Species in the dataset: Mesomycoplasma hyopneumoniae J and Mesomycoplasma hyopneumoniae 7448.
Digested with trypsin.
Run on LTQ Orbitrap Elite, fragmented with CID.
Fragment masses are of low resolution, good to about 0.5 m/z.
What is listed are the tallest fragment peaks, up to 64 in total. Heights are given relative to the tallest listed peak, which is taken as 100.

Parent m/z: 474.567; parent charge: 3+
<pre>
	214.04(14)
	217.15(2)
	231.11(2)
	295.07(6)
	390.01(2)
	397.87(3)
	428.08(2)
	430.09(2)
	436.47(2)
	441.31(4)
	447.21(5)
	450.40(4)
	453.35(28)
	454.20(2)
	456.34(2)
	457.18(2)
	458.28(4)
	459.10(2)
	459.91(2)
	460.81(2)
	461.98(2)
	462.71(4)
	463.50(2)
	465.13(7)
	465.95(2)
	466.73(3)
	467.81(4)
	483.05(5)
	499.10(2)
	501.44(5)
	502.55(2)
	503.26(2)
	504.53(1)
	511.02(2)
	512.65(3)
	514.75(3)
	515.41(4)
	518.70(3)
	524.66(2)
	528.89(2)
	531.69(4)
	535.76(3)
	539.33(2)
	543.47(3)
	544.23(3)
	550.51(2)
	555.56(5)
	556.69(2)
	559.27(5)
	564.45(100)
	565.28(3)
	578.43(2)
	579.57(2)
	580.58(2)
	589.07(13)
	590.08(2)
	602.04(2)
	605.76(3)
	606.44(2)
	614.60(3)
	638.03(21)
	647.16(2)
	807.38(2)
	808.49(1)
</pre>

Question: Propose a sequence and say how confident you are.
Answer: FM[Oxidation]YGLSEKQFR
Match confidence: confident, 99%

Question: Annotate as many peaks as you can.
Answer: 295.07 b2; 397.87 y6++; 450.40 y3; 458.28 b3; 483.05 y8++; 515.41 b4; 564.45 y9++; 578.43 y4; 638.03 y10++

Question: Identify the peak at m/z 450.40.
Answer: The annotation at m/z 450.40 is y3, which stands for the last 3 residues (QFR), charge 1+.

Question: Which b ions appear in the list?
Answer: b2, b3 and b4.